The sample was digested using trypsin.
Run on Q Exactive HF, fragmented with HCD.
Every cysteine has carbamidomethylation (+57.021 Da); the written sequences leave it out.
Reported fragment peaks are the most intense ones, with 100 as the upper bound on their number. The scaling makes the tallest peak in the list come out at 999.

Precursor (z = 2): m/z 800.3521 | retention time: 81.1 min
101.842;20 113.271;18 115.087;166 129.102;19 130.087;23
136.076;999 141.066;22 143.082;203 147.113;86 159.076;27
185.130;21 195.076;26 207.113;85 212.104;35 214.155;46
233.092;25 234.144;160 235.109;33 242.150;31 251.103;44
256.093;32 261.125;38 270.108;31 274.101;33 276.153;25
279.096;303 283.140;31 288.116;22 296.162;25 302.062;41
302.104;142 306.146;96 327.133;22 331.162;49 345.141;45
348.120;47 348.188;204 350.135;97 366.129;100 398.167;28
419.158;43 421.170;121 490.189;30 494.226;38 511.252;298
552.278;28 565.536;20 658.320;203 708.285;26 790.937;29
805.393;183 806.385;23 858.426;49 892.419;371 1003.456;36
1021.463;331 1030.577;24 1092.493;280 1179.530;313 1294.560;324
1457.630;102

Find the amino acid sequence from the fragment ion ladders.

The 2+ precursor at m/z 800.3521 corresponds to a neutral mass of 1598.690 Da.

The y series is read from the C-terminus and starts from water plus a proton (19.018):
y1 147.113: +128.095 = K
y2 234.144: +87.031 = S
y3 348.188: +114.044 = N
y4 511.252: +163.064 = Y
y5 658.320: +147.068 = F
y6 805.393: +147.073 = F
y7 892.419: +87.026 = S
y8 1021.463: +129.044 = E
y9 1092.493: +71.030 = A
y10 1179.530: +87.037 = S
y11 1294.560: +115.030 = D
y12 1457.630: +163.070 = Y
The last y ion falls 142.07 short of MH+, which corresponds to a mass that would fit A + A

b ladder from the N-terminus, baseline proton = 1.007:
b2 143.082: +142.075 = a mass that would fit A + A
b3 306.146: +163.064 = Y
b4 421.170: +115.024 = D
b? 708.285: +287.115 = possibly T + W

Combined: [gap 142.075]YDSAESFFYNSK. These steps give only the mass of each gap.

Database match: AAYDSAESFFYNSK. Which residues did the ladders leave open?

Gap 142.075 -> AA (142.074)
The whole peptide comes to 1598.689 Da, against 1598.690 measured.

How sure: secure
Peak identities:
136.076 → imm(Y)
892.419 → y7
1021.463 → y8
1294.560 → y11
1179.530 → y10
279.096 → int. YD
511.252 → y4
1092.493 → y9
348.188 → y3
143.082 → b2
658.320 → y5
805.393 → y6
115.087 → a2
234.144 → y2
421.170 → b4
1457.630 → y12
366.129 → int. YDS
350.135 → int. AYD
306.146 → b3
147.113 → y1
207.113 → int. AY-CO
331.162 → y3-NH3
348.120 → int. YDS-H2O
251.103 → int. YD-CO
494.226 → y4-NH3
1003.456 → y8-H2O
235.109 → int. AY
274.101 → int. DSA
256.093 → int. DSA-H2O
490.189 → b5-H2O
159.076 → int. SA
708.285 → b7
130.087 → y1-NH3
141.066 → int. SA-H2O
129.102 → y1-H2O